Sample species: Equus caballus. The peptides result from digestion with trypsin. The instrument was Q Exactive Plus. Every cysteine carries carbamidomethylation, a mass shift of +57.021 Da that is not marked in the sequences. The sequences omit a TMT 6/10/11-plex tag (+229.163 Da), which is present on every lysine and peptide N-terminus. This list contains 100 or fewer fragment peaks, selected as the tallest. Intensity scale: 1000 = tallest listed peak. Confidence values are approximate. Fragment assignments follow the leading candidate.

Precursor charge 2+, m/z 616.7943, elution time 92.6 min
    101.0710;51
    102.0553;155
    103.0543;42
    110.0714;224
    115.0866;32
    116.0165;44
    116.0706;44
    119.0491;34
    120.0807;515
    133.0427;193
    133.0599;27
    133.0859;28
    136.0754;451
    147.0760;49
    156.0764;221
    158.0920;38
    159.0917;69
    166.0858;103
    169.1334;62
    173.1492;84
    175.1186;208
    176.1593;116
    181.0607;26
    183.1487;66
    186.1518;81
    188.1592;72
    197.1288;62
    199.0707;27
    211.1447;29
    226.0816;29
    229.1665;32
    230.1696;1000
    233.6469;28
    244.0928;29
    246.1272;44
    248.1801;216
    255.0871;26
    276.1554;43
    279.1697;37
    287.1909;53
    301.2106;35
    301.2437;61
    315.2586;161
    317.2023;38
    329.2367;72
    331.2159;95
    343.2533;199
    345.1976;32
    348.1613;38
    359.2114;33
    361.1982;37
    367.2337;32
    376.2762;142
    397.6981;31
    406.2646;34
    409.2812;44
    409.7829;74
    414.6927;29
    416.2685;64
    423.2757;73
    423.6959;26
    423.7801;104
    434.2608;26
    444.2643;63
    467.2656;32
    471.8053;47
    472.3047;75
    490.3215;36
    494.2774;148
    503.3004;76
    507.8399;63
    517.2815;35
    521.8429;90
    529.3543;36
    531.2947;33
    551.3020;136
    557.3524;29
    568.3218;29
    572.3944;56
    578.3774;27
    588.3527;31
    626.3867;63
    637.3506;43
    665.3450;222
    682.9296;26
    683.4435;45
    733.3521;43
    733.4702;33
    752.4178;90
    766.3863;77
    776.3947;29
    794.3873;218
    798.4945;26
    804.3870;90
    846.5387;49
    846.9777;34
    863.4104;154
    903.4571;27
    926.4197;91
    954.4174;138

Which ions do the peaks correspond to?
  166.09 y1 +F
  279.17 y2 +I
  331.22 b1 +T
  494.28 b2 +Y
  551.30 b3 +G
  665.35 b4 +N
  794.39 b5 +E
  954.42 b6 +C
  637.35 a4
  926.42 a6
  102.06 Imm-E
  120.08 Imm-F
  133.04 Imm-C(cam)
  136.08 Imm-Y
  230.17 cleaved tag

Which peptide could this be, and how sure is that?
  TYGNECIF	0.99